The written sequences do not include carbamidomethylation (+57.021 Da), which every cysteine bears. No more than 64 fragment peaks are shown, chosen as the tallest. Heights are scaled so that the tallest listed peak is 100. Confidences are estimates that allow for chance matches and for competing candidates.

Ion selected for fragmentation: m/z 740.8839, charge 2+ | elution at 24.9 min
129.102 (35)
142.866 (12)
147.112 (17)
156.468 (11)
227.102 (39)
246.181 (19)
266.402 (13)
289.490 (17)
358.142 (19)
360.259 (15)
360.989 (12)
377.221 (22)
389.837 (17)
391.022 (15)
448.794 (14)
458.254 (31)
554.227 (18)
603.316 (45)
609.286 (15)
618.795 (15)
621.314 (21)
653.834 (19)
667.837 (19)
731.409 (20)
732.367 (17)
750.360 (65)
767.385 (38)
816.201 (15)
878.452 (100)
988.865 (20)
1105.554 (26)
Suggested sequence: RMAVYEKPEMVK
Posterior probability: 0.99
PTMs: none
Formula: C65H109N17O18S2
Calculated monoisotopic mass: 1479.7578 Da
Precursor mass error: -3.1 ppm
Matched intensity: 69%
Cleavages seen: 7 of 11
Organism: Flavobacterium johnsoniae
Fragment matches:
* 878.452 = b7
* 750.360 = b6
* 603.316 = y5
* 227.102 = internal-PE
* 129.102 = y1-H2O
* 458.254 = b4
* 1105.554 = y9-NH3
* 377.221 = y3
* 621.314 = b5
* 731.409 = y6
* 358.142 = internal-PEM
* 246.181 = y2
* 653.834 = y11-H2O^2
* 667.837 = b11^2
* 732.367 = p-NH3^2
* 147.112 = y1
* 609.286 = b10-H2O^2

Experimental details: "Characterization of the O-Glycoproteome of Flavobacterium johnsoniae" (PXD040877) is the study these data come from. Species of origin: Flavobacterium johnsoniae UW101. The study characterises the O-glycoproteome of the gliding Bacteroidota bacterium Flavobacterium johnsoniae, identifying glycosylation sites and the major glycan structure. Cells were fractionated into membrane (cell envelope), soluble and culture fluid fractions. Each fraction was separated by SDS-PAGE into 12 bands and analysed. Sample details: strain: UW101; extract: SDS-PAGE gel bands, trypsin digest. The enzyme used for digestion was trypsin. The instrument in this experiment was Orbitrap Fusion Lumos.